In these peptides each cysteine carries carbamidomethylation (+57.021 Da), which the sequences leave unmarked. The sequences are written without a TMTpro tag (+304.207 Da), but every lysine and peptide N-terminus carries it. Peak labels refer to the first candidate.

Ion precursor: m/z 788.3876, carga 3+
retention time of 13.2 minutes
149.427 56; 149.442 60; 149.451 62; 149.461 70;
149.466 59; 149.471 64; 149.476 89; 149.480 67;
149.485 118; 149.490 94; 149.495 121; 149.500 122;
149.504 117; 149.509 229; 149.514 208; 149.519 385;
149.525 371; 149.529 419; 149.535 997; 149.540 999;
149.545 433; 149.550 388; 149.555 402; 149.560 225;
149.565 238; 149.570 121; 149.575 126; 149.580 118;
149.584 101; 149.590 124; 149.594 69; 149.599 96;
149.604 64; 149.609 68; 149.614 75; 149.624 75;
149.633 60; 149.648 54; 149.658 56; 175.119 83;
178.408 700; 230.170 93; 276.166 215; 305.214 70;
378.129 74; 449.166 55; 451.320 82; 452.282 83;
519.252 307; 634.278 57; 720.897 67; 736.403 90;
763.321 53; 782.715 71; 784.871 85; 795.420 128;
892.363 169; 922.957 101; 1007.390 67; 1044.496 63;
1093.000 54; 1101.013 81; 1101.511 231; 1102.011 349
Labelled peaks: 175.119 (y1); 276.166 (y2); 519.252 (y4); 634.278 (y5); 763.321 (y6); 892.363 (y7); 1007.390 (y8); 784.871 (y10^2); 452.282 (b1); 795.420 (b4); 736.403 (b7^2); 922.957 (b10^2); 1044.496 (b12^2); 782.715 (precursor-NH3^3); 305.214 (tag ion)
Possible peptides:
1) FVEDEKDEEDNETR (90%)
Molecular formula: C87[13C]14H157N21[15N]4O39; Error: -0.5 ppm; Share of listed intensity explained: 15%; Bond coverage: 9 of 13; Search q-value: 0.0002; From protein: Leucine-rich repeat-containing protein 1 (LRRC1, Q9BTT6)

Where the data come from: Organism(s): Homo sapiens. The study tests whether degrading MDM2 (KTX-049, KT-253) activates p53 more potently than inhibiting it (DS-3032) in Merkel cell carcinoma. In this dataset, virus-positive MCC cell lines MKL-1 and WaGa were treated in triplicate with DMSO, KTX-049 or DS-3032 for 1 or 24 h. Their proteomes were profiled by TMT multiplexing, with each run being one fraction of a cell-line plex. For digestion, trypsin was used. Fragment spectra were generated by HCD and measured on Orbitrap Fusion Lumos.